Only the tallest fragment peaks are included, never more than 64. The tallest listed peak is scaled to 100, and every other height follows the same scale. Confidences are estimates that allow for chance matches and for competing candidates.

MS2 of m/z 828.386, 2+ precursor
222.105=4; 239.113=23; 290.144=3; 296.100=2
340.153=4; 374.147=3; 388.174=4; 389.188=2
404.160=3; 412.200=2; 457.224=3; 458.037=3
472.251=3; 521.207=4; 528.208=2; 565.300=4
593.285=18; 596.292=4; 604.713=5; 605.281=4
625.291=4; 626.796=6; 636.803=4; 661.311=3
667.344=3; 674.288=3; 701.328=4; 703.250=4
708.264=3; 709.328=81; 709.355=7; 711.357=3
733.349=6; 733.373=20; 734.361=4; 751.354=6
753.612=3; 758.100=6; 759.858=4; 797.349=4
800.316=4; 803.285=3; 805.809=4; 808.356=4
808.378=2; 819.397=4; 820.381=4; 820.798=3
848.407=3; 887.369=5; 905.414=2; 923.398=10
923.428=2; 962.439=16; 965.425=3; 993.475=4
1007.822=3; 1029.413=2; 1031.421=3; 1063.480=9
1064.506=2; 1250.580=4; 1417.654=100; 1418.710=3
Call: THPAWTGGN(+0.98)AQLMDR
ID confidence: 98%
Competing matches: none close
PTMs: deamidation on N9
Theoretical neutral mass: 1654.7522 Da
Intensity explained: 64%
Backbone bonds with an ion: 8 of 14
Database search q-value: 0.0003
From protein: Large ribosomal subunit protein bL31 (rpmE, B8H4M5)
Location: 43-57
Order not fixed by the main ion series: T1-H2, P3-A4, A10-M13, D14-R15
Identified fragments: 1417.654: y13+, 709.328: y13++, 239.113: b2+, 733.373: y6+, 593.285: b5+, 962.439: y9+, 923.398: b9+, 1063.480: y10+, 733.349: b7-H2O+, 751.354: b7+, 625.291: y11++, 290.144: y2+, 404.160: y3-NH3+, 848.407: y7+, 389.188: b4-H2O+, 808.378: b8+, 905.414: y8+

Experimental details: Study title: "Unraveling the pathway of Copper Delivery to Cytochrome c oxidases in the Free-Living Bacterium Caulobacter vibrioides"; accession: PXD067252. Species sampled: Caulobacter vibrioides NA1000. Sample details: strain: NA1000; material: whole cells. Protease used: trypsin. Acquisition instrument: timsTOF Pro.